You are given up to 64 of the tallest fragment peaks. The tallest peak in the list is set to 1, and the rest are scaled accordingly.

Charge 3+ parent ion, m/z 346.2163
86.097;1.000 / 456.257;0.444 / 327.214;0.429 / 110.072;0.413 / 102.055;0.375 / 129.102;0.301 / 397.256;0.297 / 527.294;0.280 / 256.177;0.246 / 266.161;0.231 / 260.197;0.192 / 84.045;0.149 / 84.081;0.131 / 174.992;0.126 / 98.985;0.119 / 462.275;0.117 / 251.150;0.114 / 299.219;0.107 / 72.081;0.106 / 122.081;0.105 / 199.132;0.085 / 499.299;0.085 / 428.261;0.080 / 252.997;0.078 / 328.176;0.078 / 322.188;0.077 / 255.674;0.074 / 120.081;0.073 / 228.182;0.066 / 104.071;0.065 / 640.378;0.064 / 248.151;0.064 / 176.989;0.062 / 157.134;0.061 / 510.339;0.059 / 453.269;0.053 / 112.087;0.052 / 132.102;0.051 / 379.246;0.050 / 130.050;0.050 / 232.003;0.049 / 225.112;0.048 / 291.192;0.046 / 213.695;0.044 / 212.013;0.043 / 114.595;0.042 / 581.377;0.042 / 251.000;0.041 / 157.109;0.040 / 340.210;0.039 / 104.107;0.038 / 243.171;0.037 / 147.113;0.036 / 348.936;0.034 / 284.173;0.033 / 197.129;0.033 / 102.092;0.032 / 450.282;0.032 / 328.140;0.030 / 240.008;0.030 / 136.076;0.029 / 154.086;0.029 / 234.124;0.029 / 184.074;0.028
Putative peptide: RVAEALHKL
Match confidence: 99%
Chemical formula: C46H81N15O12
Precursor mass error: +7.9 ppm
Matched intensity: 74%
Observed mass: 1035.627 Da
Identified fragments:
86.097;1.000 [Imm-L/I] / 456.257;0.444 [b4] / 327.214;0.429 [b3] / 110.072;0.413 [Imm-H] / 102.055;0.375 [Imm-E] / 129.102;0.301 [unknown] / 397.256;0.297 [y3] / 527.294;0.280 [b5] / 256.177;0.246 [b2] / 266.161;0.231 [internal-HK] / 260.197;0.192 [y2] / 84.045;0.149 [Imm-E-H2O] / 84.081;0.131 [Imm-K-NH3] / 174.992;0.126 [unknown] / 98.985;0.119 [unknown] / 462.275;0.117 [unknown] / 251.150;0.114 [internal-LH] / 299.219;0.107 [a3] / 72.081;0.106 [Imm-V] / 122.081;0.105 [unknown] / 199.132;0.085 [y3++] / 499.299;0.085 [a5] / 428.261;0.080 [a4] / 252.997;0.078 [unknown] / 328.176;0.078 [unknown] / 322.188;0.077 [internal-ALH] / 255.674;0.074 [y4++] / 120.081;0.073 [b2-NH3++] / 228.182;0.066 [a2] / 104.071;0.065 [unknown] / 640.378;0.064 [b6] / 248.151;0.064 [unknown] / 176.989;0.062 [unknown] / 157.134;0.061 [unknown] / 510.339;0.059 [y4] / 453.269;0.053 [b8++] / 112.087;0.052 [Imm-R-NH3] / 132.102;0.051 [y1] / 379.246;0.050 [y3-H2O] / 130.050;0.050 [unknown] / 232.003;0.049 [unknown] / 225.112;0.048 [unknown] / 291.192;0.046 [y5++] / 213.695;0.044 [unknown] / 212.013;0.043 [unknown] / 114.595;0.042 [unknown] / 581.377;0.042 [y5] / 251.000;0.041 [unknown] / 157.109;0.040 [unknown] / 340.210;0.039 [precursor-H2O+++] / 104.107;0.038 [unknown] / 243.171;0.037 [y2-NH3] / 147.113;0.036 [unknown] / 348.936;0.034 [unknown] / 284.173;0.033 [unknown] / 197.129;0.033 [unknown] / 102.092;0.032 [unknown] / 450.282;0.032 [internal-ALHK] / 328.140;0.030 [unknown] / 240.008;0.030 [unknown] / 136.076;0.029 [unknown] / 154.086;0.029 [unknown] / 234.124;0.029 [unknown] / 184.074;0.028 [unknown]

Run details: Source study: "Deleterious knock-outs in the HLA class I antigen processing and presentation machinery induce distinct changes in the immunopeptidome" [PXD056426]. The sample material stems from Homo sapiens. Conditions of this sample: strain: HAP1; material: cultured cells; extract: HLA class I immunopeptides (W6/32 immunoprecipitation). Protease digestion: not performed. Instrument: Q Exactive HF (fragmentation by HCD).